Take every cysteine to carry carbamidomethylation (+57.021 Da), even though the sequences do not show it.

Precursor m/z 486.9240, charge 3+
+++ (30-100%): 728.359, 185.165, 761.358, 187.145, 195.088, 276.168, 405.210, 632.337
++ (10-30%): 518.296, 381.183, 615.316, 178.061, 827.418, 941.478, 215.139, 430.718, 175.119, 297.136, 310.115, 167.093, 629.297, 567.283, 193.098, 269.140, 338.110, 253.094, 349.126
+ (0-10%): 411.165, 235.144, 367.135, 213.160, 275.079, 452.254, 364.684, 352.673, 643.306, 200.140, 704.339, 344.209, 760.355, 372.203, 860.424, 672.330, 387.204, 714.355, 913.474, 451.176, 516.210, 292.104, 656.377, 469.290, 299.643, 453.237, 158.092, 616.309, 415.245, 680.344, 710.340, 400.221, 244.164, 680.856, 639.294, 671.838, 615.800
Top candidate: VIRDEDVNIETR (prob. 99%)
Calculated mass: 1457.7474 Da | Precursor mass error: +1.9 ppm | Explained intensity: 43% | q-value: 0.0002 | Measured neutral mass: 1457.750 Da
Peak annotations: b6 = 728.359 | a2 = 185.165 | y2 = 276.168 | y3 = 405.210 | y5 = 632.337 | y4 = 518.296 | y5-NH3 = 615.316 | b8 = 941.478 | y1 = 175.119 | b2 = 213.160 | b6++ = 364.684 | y3-H2O = 387.204 | a8 = 913.474 | int(RDED) = 516.210 | y1-NH3 = 158.092 | y11++ = 680.344 | y11-NH3++ = 671.838

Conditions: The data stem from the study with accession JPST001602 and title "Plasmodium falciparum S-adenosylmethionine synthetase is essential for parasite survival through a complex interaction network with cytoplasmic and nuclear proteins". Sample details: organism: Plasmodium falciparum; strain: NF54; extract: streptavidin pull-down of biotinylated proteins; method: nanoLC-MS/MS Orbitrap Exploris 480 DDA positive mode. Peptides were generated by digestion with trypsin. Fragmentation method: HCD.